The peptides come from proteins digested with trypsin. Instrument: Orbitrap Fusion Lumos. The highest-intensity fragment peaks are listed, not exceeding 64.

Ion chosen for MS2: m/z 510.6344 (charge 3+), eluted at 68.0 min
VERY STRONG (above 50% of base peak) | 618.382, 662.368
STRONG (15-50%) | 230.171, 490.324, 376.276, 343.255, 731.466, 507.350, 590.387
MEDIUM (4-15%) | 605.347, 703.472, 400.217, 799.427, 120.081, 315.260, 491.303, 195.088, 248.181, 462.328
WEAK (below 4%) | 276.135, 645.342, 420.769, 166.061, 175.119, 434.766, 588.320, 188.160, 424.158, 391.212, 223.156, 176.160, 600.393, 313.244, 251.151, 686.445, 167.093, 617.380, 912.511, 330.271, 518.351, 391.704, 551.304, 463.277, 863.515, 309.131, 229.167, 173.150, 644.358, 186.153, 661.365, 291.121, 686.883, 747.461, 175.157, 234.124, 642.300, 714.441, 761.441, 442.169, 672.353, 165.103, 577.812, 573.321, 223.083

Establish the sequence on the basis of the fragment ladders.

Taking the precursor at m/z 510.6344 with its charge of 3+, we get a neutral mass of 1528.881 Da.

Beginning at water plus a proton (19.018), read the y ions from the C-terminus:
y1 376.276: +357.258 = K(+229.16)
y2 491.303: +115.027 = D
y3 605.347: +114.044 = N
y4 662.368: +57.021 = G
y5 799.427: +137.059 = H
y6 912.511: +113.084 = L/I
MH+ - last y ion: 617.38 = a stretch that the mass alone does not identify

b ladder, starting at 1.007 for a proton, read from the N-terminus:
b1 343.255: +342.248 = L/I with the terminal +229.16
b2 490.324: +147.069 = F
b3 618.382: +128.058 = Q
b4 731.466: +113.084 = L/I

The matched peptide is [+229.1629]-LFQIHGNDK[+229.1629], calculated mass 1528.877 Da. These steps cannot tell L from I.

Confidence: 99%
Ions assigned:
  120.081 imm F
  167.093 internal HG-CO
  195.088 internal HG
  223.156 internal IH-CO
  230.171 cleaved tag
  251.151 internal IH
  276.135 internal FQ
  309.131 internal HGN
  315.260 a1+
  343.255 b1+
  376.276 y1+
  391.212 y5-H2O++
  391.704 y5-NH3++
  400.217 y5++
  424.158 internal HGND
  434.766 b5++
  462.328 a2+
  463.277 b6++
  490.324 b2+
  491.303 y2+
  577.812 b8++
  588.320 y3-NH3+
  590.387 a3+
  605.347 y3+
  618.382 b3+
  644.358 y4-H2O+
  645.342 y4-NH3+
  662.368 y4+
  703.472 a4+
  714.441 b4-NH3+
  731.466 b4+
  799.427 y5+
  912.511 y6+